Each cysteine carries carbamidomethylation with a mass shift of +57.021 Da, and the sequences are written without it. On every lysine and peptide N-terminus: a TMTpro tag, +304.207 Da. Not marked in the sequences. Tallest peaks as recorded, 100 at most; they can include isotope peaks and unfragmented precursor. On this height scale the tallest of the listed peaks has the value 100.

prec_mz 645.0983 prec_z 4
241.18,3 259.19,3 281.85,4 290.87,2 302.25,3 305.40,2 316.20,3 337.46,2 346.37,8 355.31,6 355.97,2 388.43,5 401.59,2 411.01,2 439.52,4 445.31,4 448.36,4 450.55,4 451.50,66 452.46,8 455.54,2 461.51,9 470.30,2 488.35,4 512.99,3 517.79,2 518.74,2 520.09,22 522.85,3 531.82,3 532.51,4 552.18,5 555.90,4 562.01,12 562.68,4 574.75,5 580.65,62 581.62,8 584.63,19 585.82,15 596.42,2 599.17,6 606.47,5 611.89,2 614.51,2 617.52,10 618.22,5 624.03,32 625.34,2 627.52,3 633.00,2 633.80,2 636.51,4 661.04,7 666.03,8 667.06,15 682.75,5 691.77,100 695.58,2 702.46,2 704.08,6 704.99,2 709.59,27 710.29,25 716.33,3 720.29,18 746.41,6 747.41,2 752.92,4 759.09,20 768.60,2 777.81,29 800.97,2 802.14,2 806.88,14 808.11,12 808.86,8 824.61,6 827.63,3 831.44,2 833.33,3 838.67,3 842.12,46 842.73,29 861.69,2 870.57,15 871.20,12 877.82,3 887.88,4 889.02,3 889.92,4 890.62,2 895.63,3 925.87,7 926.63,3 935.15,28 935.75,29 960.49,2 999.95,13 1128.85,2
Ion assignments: y1 +K (451.50); y2 +E (580.65); y3 +E (709.59); y4 +E (838.67); y5 +G (895.63); b3 +STL (606.47); b4²⁺ +K (520.09); b5²⁺ +E (584.63); b7²⁺ +DV (691.77); b8²⁺ +G (720.29); b9²⁺ +D (777.81); b10²⁺ +E (842.12); b11²⁺ +G (870.57); b12²⁺ +E (935.15); b13²⁺ +E (999.95); y1 M+1 (452.46); y2 M+1 (581.62)
Best candidate: STLKEDVGDEGEEEK (confident, 99%)
Modified residues: only the fixed ones | Molecular formula: C91[13C]21H184N20[15N]6O41 | Calculated monoisotopic mass: 2576.3639 Da | Intensity explained: 50% | Observed mass: 2576.364 Da | Order not shown by the fragments: S1-L3, D6-V7

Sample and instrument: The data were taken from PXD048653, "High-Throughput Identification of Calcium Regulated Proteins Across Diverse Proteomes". Taxonomy: Homo sapiens. Experimental condition: strain: HEK293T; material: cell lysate, soluble fraction after heating; treatment: thermal gradient 42-62 °C (PISA). The proteins had been digested by trypsin. Mass spectrometer: Orbitrap Eclipse. Fragmentation method: CID. Fragment tolerance: 0.5 m/z.